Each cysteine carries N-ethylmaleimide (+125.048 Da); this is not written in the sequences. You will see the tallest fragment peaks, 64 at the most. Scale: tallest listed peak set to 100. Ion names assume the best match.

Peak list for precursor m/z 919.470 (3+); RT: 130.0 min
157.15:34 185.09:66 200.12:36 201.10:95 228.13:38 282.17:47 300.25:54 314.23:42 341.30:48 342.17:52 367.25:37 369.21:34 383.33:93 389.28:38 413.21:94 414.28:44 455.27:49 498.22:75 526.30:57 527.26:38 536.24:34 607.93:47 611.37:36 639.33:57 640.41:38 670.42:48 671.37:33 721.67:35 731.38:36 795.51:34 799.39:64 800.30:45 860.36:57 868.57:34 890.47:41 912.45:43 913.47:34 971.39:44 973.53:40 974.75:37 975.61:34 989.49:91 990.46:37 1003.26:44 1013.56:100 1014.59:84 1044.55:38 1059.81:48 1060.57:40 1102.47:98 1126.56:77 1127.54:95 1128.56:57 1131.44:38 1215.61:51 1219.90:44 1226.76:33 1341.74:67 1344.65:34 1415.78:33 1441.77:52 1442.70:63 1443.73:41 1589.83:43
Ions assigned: y(3) +HAR 383.33, y(4) +D 498.22, y(6) +TA 670.42, y(7) +E 799.39, y(8) +I 912.45, y(9) +T 1013.56, y(10) +I 1126.56, y(13) +TDV 1441.77, y(13)(2+) 721.67, y(15)(2+) +FF 868.57, y(18)(2+) +GPD 1003.26, y(19)(2+) +L 1059.81, b(2) +AL 185.09, b(3) +C 413.21, b(4) +L 526.30, b(5) +L 639.33, y(2)-18 228.13, a(2) or y(1)-18 157.15
Top candidate: ALCLLLGPDFFTDVITIETADHAR
Conf.: 99%
Could also be: none
PTMs: only the fixed ones
Monoisotopic mass: 2755.3891 Da
Intensity explained: 33%
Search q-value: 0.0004
Order taken from the database: A1-L2, G7-D9, T12-V14, T19-A20, H22-R24

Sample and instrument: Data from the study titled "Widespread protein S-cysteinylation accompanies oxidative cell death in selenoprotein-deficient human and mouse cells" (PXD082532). Organisms in this study: Homo sapiens and Mus musculus. In situ TCA precipitation, lysis with NEM thiol blocking, acetone re-precipitation, in-gel trypsin digestion; C18 nanoLC 130-min gradient, Orbitrap Fusion Lumos with FAIMS (-40/-55/-70 V), DDA with HCD and ion-trap MS2. Recorded for this sample: extract: in-gel tryptic digest. Protease for the digest: trypsin. Instrument: Orbitrap Fusion Lumos (fragmentation by HCD). Fragment m/z values are accurate only to about 0.5.